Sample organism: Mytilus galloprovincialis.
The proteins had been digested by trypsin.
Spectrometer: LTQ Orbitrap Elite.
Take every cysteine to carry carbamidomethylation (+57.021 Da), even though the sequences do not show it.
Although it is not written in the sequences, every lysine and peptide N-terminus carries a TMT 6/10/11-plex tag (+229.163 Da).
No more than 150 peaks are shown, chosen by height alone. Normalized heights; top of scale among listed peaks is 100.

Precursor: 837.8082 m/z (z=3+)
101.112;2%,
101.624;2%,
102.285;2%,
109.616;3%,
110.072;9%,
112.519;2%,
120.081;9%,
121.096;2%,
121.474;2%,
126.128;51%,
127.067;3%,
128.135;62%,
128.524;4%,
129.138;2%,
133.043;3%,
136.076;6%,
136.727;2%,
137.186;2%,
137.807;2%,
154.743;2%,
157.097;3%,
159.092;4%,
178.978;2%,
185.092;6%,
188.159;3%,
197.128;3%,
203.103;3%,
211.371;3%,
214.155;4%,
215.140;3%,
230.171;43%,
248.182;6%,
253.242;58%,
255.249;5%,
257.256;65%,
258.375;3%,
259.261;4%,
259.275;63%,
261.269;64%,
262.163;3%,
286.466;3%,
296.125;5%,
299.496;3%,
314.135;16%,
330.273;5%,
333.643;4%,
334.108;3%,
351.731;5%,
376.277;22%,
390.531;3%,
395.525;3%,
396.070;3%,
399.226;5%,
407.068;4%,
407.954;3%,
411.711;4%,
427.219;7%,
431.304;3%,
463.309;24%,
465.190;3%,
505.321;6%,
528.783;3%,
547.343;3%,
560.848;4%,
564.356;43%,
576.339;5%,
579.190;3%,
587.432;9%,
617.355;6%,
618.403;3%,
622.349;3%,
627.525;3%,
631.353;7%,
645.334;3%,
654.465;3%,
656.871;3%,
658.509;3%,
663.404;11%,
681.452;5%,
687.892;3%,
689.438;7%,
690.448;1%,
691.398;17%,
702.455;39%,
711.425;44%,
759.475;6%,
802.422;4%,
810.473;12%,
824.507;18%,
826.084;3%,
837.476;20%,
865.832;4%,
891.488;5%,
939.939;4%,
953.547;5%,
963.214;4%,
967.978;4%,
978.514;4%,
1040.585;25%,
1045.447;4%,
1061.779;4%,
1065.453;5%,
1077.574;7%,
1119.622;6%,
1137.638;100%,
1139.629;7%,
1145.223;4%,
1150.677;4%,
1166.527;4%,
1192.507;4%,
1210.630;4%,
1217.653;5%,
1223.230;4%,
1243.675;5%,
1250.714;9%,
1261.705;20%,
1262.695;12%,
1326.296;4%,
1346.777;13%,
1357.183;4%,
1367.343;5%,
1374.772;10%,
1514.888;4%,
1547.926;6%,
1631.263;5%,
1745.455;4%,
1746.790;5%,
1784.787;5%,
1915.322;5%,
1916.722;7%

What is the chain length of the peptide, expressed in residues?
Length: 16 residues.

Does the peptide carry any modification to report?
Yes, the peptide bears deamidation on N2.

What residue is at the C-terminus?
It is lysine (K).

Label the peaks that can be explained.
120.08 -> immonium F, 126.13 -> reporter ion, 128.14 -> reporter ion, 129.14 -> reporter ion, 133.04 -> immonium C(cam), 230.17 -> tag ion, 296.13 -> internal PSE-H2O, 314.14 -> internal PSE, 351.73 -> b2²⁺, 376.28 -> y1, 427.22 -> internal LPSE, 463.31 -> y2, 564.36 -> y3, 587.43 -> b1, 617.36 -> y9-NH3²⁺, 622.35 -> b7-H2O²⁺, 631.35 -> b7²⁺, 687.89 -> b8²⁺, 702.46 -> b2, 711.43 -> y4, 759.48 -> b3, 824.51 -> y5, 953.55 -> y6, 1040.59 -> y7, 1119.62 -> y8-H2O, 1137.64 -> y8, 1250.71 -> y9, 1261.71 -> b7, 1374.77 -> b8

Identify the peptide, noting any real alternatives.
* KN[Deamidated]GLCTQLPSELFTSK (secure, 99%)